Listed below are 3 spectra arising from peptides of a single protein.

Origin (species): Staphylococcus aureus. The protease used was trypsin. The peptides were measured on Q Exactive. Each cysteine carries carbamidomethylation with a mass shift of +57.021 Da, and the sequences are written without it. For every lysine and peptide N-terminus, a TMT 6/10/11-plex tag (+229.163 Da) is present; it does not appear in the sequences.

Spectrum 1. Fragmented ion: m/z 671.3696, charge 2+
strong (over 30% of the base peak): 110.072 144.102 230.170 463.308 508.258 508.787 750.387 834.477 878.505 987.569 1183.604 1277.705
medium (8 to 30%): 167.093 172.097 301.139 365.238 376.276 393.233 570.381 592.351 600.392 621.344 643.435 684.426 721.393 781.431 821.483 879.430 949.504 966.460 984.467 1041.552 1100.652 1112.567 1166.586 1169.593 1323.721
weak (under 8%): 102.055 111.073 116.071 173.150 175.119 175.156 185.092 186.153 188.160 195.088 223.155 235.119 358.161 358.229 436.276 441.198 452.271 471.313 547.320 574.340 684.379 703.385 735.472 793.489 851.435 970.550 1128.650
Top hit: YDLEESK, very strong
Matched peaks: 230.170 [whole tag], 508.258 [b2], 834.477 [y5], 463.308 [y2], 750.387 [b4], 949.504 [y6], 879.430 [b5], 592.351 [y3], 721.393 [y4], 393.233 [b1], 376.276 [y1], 621.344 [b3], 365.238 [a1], 966.460 [b6], 851.435 [a5], 358.161 [internal DLE], 102.055 [immonium E], 703.385 [y4-H2O], 574.340 [y3-H2O]

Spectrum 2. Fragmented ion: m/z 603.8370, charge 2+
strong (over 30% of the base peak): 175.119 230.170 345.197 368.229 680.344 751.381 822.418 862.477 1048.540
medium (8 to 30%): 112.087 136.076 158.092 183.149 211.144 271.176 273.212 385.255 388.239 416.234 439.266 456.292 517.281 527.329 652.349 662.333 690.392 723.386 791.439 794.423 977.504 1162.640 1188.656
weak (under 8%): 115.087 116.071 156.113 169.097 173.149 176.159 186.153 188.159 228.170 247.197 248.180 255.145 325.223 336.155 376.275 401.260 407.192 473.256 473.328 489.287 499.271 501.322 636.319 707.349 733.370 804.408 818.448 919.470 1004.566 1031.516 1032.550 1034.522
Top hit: DATYAAPLR, very strong
Matched peaks: 751.381 [b5], 822.418 [b6], 175.119 [y1], 862.477 [y8], 368.229 [y3-NH3], 680.344 [b4], 345.197 [b1], 230.170 [whole tag], 517.281 [b3], 183.149 [internal PL-CO], 211.144 [internal PL], 791.439 [y7], 416.234 [b2], 385.255 [y3], 690.392 [y6], 271.176 [y2-NH3], 388.239 [a2], 158.092 [y1-NH3], 652.349 [a4], 439.266 [y4-NH3], 527.329 [y5], 662.333 [b4-H2O], 723.386 [a5], 456.292 [y4], 136.076 [immonium Y], 794.423 [a6], 112.087 [immonium R-NH3], 1032.550 [b8], 499.271 [b3-H2O], 489.287 [a3], 919.470 [b7], 169.097 [internal AP], 407.192 [internal ATYA], 804.408 [b6-H2O], 336.155 [internal ATY], 1004.566 [a8], 733.370 [b5-H2O]

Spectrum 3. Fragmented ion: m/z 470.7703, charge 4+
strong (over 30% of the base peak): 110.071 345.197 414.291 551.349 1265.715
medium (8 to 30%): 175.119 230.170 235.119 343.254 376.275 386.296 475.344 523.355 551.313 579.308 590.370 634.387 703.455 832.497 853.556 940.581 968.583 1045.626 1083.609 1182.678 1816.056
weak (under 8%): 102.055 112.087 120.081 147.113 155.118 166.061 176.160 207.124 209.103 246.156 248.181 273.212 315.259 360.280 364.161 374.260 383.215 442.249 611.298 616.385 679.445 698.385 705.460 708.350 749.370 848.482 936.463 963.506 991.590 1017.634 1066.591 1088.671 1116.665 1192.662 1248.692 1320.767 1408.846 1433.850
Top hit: LAHM[Oxidation]VDDKLHAR, very strong
Matched peaks: 110.071 [immonium H], 414.291 [b2], 551.349 [b3], 1265.715 [y9-CH4SO], 523.355 [a3], 1083.609 [y7], 1182.678 [y8], 230.170 [whole tag], 343.254 [b1], 175.119 [y1], 853.556 [y5], 968.583 [y6], 634.387 [b4-CH4SO], 386.296 [a2], 383.215 [y3], 698.385 [b4], 315.259 [a1], 679.445 [internal KLHA], 963.506 [b7-CH4SO], 1320.767 [b8-CH4SO], 246.156 [y2], 112.087 [immonium R-NH3], 1066.591 [y7-NH3], 1433.850 [b9-CH4SO], 209.103 [internal AH], 848.482 [b6-CH4SO]

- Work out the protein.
  DNA-directed RNA polymerase subunit beta (rpoB, Q932F8).

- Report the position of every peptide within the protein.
  YDLEESK (76-82), DATYAAPLR (85-93), LAHMVDDKLHAR (1040-1051).

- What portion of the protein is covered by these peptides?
  Residues covered: 28; residues in the protein: 1183; coverage: 2%.